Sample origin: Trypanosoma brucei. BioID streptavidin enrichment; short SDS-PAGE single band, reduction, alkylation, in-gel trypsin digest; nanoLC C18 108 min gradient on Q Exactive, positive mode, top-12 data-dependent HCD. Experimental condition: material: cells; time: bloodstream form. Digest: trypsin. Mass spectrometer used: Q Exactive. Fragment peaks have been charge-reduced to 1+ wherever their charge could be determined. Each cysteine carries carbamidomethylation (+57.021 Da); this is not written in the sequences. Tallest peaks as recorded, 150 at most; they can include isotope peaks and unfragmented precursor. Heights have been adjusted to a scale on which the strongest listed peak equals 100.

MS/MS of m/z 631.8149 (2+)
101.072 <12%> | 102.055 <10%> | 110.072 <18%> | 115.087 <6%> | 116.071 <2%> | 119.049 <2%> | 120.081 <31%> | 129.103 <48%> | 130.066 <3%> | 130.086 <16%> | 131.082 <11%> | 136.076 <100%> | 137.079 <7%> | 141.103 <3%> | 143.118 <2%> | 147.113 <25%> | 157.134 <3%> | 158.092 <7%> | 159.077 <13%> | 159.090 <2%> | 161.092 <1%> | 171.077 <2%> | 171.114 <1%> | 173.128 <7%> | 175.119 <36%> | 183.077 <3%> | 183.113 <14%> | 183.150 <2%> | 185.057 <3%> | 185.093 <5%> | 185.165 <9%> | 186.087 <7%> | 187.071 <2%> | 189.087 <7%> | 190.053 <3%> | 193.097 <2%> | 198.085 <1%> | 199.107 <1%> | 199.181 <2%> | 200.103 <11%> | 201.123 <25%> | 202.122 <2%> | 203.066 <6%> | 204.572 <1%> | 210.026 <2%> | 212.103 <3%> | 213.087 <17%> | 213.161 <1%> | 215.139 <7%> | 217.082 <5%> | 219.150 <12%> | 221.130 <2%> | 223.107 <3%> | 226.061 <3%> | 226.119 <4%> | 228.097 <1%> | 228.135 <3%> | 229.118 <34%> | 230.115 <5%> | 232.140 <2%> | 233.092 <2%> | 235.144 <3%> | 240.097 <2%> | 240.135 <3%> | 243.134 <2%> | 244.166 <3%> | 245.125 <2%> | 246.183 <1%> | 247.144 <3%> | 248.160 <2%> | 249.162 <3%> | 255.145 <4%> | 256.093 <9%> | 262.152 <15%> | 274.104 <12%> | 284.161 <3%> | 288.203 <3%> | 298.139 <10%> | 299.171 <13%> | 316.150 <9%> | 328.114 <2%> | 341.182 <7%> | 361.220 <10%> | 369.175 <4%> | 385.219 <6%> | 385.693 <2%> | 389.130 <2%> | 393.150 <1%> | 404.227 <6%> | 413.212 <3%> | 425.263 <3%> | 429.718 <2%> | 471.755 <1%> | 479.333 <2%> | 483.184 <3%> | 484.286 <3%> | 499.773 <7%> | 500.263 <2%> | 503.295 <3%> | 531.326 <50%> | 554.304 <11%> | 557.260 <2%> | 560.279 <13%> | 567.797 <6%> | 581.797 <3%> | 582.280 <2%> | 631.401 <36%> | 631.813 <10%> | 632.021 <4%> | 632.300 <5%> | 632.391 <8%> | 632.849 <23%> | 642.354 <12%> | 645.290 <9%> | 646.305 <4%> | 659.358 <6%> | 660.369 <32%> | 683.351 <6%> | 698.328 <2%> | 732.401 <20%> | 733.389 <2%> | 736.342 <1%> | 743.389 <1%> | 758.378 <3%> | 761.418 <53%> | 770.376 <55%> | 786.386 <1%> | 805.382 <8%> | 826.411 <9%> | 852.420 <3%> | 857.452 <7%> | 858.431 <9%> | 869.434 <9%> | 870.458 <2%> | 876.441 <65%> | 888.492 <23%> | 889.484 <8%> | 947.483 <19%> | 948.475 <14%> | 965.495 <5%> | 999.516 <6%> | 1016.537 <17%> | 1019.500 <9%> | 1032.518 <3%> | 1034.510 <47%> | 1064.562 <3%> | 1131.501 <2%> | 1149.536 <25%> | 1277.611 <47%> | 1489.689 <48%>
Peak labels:
immonium E: 102.06
y1-17: 158.09
y1: 175.12
a2: 201.12
b2: 229.12
y2-17: 245.13
internal DSA-18: 256.09
y2: 262.15
internal DSA: 274.10
b3-18: 298.14
b3: 316.15
y3: 361.22
b4-18: 369.18
internal DSAD: 389.13
y8-18^2: 429.72
y5: 531.33
precursor^2: 631.81
y6-18: 642.35
y6: 660.37
y7: 761.42
y8-18: 858.43
y8: 876.44
y9: 947.48
y10: 1034.51
y11: 1149.54
Candidate: LDSADTEGLVSR 0.99
Precursor mass error: +0.2 ppm; Explained intensity: 34%; Backbone bonds with an ion: 10 of 11; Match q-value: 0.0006; Protein match: Uncharacterized protein (Tb11.01.2390, Q383L7); Protein's organism: Trypanosoma brucei; Residues whose order the peaks leave open: G8-L9